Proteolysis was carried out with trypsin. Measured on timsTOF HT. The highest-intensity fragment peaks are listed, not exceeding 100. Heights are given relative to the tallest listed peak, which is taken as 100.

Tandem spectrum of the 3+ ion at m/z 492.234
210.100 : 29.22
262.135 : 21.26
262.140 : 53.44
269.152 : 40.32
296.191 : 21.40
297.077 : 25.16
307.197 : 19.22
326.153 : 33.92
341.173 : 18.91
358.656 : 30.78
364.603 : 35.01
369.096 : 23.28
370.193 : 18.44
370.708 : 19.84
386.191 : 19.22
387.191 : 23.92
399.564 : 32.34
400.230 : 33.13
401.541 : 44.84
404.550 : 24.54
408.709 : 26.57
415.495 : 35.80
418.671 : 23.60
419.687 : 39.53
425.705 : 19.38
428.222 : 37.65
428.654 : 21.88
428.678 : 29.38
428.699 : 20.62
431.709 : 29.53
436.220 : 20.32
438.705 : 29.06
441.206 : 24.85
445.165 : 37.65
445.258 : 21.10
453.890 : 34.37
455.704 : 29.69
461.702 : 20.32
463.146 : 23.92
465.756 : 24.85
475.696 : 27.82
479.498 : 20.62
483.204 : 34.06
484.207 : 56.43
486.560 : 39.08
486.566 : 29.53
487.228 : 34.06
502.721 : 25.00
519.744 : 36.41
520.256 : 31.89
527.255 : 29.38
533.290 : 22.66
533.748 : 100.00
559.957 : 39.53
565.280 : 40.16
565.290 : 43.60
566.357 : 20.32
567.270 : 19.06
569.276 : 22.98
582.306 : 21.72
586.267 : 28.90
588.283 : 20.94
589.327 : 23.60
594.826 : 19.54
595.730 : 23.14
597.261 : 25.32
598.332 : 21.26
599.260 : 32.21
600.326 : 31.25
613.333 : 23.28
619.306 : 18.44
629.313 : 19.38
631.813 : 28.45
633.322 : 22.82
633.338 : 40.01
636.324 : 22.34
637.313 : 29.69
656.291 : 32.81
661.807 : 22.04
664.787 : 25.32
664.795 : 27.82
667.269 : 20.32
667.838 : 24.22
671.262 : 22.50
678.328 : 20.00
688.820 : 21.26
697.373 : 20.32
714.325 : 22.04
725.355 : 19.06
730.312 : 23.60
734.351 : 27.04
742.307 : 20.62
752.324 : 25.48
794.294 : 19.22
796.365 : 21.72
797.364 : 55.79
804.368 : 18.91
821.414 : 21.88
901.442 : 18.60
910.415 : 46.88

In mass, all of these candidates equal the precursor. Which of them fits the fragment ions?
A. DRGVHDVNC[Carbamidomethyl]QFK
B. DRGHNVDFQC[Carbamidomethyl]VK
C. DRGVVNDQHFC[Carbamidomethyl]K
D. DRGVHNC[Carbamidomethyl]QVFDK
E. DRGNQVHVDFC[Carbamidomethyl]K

DRGVHNC[Carbamidomethyl]QVFDK, option D.

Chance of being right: 99%
Matched peaks:
262.140: y2
400.230: a4
428.222: b4
453.890: y11^3+
455.704: y7^2+
475.696: b8-NH3^2+
484.207: b8^2+
486.560: p-NH3^3+
533.748: b9^2+
565.280: b5
619.306: y5-NH3
636.324: y5
656.291: b11-NH3^2+
664.795: b11^2+
796.365: y6
910.415: y7